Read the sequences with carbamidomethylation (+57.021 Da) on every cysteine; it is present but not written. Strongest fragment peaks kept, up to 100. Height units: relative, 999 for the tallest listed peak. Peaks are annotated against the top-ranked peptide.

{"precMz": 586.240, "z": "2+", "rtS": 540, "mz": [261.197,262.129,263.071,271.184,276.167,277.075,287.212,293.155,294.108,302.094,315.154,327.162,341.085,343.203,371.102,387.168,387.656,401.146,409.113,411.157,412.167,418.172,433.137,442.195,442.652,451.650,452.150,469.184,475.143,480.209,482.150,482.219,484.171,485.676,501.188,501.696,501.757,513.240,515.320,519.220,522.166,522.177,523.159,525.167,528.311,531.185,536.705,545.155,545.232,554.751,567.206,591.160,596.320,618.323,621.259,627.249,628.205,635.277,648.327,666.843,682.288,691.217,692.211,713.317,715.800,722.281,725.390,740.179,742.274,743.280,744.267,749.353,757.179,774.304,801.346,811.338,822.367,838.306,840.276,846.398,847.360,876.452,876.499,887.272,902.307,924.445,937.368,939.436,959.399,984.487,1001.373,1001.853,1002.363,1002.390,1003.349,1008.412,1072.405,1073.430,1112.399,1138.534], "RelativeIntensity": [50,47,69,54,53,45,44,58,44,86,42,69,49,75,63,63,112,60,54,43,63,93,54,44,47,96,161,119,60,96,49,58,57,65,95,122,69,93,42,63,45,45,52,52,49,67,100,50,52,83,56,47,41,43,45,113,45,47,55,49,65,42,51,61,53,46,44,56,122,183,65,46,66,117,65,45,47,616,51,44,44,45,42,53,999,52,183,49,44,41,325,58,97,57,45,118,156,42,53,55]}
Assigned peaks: {"y4+": 480.209, "y5+ +M(ox)": 627.249, "y6+ +D": 742.274, "y7+ +C": 902.307, "y7++": 451.650, "y8+ +V": 1001.373, "y8++": 501.188, "y9+ +A": 1072.405, "y9++": 536.705, "b5+": 545.232, "y7-CH4SO+": 838.306, "y7-H2O++": 442.652, "y8-CH4SO+": 937.368, "y9-CH4SO+": 1008.412, "VCDM(ox) internal": 522.166}
Assignment: VAVCDM(ox)M(ox)EGK
Chance of being right: 99%
Mods: oxidation on M6 and oxidation on M7; Monoisotopic mass: 1170.4719 Da; Share of listed intensity explained: 38%; Protein: Ubiquitin-conjugating enzyme E2 Z (Ube2z, Q3UE37); Taxon: Mus musculus; Measured neutral mass: 1170.465 Da; Order not fixed by the main ion series: M7-K10

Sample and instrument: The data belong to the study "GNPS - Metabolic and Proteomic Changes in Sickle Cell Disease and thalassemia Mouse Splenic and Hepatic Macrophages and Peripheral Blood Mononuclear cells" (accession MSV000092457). This sample is of Mus musculus origin. Proteolysis was carried out with trypsin. Recorded on timsTOF Pro 2.